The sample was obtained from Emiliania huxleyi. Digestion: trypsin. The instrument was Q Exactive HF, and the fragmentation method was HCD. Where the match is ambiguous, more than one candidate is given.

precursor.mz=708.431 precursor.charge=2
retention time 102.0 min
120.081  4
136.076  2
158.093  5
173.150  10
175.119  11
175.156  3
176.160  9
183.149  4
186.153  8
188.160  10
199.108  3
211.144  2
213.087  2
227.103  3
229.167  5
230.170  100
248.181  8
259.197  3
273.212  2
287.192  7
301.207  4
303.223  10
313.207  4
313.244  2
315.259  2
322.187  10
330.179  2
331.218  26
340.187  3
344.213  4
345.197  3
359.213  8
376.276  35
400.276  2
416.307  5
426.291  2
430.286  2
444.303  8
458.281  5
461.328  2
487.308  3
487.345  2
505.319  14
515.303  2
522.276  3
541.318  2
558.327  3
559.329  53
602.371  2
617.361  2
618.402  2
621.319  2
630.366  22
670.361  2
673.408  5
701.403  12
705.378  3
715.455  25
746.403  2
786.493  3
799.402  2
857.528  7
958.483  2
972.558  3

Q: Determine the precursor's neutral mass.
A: Subtract 1.00728 from the m/z and multiply the result by 2: 1414.847 Da.

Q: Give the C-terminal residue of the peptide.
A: Lysine (K).

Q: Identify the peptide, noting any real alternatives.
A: [TMT6plex]-TIDAAPIEK[TMT6plex] (firm, 99%)

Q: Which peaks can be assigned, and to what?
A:
internal PI-CO 183.149
internal PI 211.144
whole tag 230.170
a1 303.223
b1 331.218
internal PIE 340.187
y1 376.276
a2 416.307
b2-H2O 426.291
b2 444.303
y2-H2O 487.308
y2 505.319
b3-H2O 541.318
b3 559.329
a4 602.371
y3 618.402
b4 630.366
a5 673.408
b5 701.403
y4 715.455
y5 786.493
y6 857.528
y7 972.558

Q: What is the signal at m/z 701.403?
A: The ion b5 accounts for m/z 701.403: the first 5 residues (TIDAA), charge 1+.

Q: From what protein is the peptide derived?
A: Peptidase C1A papain C-terminal domain-containing protein (EMIHUDRAFT_437057, R1DH86), residues 226 to 234; number of other genes with the same peptide: 2.